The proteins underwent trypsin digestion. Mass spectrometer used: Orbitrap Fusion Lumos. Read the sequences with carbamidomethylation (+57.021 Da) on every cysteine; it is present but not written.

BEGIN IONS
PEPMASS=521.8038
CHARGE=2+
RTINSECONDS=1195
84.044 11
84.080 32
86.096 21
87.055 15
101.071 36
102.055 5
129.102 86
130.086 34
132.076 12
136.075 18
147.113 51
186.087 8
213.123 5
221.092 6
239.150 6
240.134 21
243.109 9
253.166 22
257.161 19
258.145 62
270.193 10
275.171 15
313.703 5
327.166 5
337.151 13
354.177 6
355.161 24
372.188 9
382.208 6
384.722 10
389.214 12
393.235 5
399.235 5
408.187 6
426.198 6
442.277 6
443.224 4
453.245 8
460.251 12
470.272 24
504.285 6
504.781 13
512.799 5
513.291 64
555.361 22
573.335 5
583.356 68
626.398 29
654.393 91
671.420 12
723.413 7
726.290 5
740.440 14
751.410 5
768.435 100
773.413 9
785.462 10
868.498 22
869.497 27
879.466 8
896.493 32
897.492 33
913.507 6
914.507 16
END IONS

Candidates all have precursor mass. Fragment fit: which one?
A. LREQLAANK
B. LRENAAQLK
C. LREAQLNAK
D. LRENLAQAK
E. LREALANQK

Result: E, LREALANQK.

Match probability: 99%
Labelled peaks:
768.435,b7+
654.393,b6+
129.102,y1-H2O+
583.356,b5+
513.291,prec-NH3++
258.145,y2-NH3+
147.113,y1+
101.071,immonium Q
130.086,y1-NH3+
897.492,b8+ isotope
896.493,b8+
84.080,immonium K-NH3
626.398,a6+
470.272,b4+
868.498,a8+
555.361,a5+
253.166,b2-NH3+
86.096,immonium L/I
257.161,y2-H2O+
275.171,y2+
87.055,immonium N
740.440,a7+
389.214,y3+
460.251,y4+
84.044,immonium E-H2O
270.193,b2+
384.722,b7++
243.109,int NQ
773.413,y7+
372.188,y3-NH3+
879.466,b8-NH3+
186.087,int AN
453.245,b4-NH3+
442.277,a4+
382.208,b3-NH3+
751.410,b7-NH3+
573.335,y5+
102.055,immonium E
399.235,b3+
512.799,prec-H2O++
443.224,y4-NH3+